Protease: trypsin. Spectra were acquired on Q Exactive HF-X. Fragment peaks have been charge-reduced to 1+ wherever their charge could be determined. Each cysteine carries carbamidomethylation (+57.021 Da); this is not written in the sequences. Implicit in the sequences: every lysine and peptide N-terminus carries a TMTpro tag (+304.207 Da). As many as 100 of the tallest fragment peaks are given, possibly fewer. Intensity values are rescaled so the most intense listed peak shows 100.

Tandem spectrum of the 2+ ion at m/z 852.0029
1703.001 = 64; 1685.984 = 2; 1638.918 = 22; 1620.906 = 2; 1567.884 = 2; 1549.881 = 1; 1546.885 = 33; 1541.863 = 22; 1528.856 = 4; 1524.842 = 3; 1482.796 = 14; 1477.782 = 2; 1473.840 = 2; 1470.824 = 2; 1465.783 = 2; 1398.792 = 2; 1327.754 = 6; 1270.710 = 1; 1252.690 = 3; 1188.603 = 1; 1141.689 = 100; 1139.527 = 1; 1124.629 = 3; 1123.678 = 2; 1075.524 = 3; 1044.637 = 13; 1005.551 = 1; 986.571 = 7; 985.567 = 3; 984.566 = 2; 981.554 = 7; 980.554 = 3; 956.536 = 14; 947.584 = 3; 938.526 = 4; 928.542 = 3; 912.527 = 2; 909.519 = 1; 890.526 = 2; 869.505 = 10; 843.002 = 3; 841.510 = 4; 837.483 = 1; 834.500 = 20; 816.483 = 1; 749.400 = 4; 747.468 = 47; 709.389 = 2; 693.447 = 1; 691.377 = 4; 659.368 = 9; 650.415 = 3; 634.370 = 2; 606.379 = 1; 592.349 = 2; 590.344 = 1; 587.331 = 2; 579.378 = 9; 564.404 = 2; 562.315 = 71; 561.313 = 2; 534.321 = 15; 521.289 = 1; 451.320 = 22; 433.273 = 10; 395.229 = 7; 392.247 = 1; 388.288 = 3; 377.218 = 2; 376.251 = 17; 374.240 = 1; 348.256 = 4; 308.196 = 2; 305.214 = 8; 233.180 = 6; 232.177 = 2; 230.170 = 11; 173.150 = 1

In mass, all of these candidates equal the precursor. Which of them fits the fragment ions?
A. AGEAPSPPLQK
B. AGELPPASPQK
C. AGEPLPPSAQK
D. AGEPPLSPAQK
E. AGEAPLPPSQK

D

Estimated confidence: near certain
Fragment matches: 305.214 intact tag, 308.196 int PPL, 348.256 a1, 376.251 b1, 395.229 int PPLS, 433.273 b2, 451.320 y1, 534.321 a3, 562.315 b3, 579.378 y2, 650.415 y3, 659.368 b4, 747.468 y4, 816.483 y5-H2O, 834.500 y5, 841.510 a6, 843.002 prec-H2O++, 869.505 b6, 928.542 a7, 938.526 b7-H2O, 947.584 y6, 956.536 b7, 1044.637 y7, 1123.678 y8-H2O, 1124.629 b9, 1141.689 y8, 1252.690 b10, 1327.754 y10, 1703.001 prec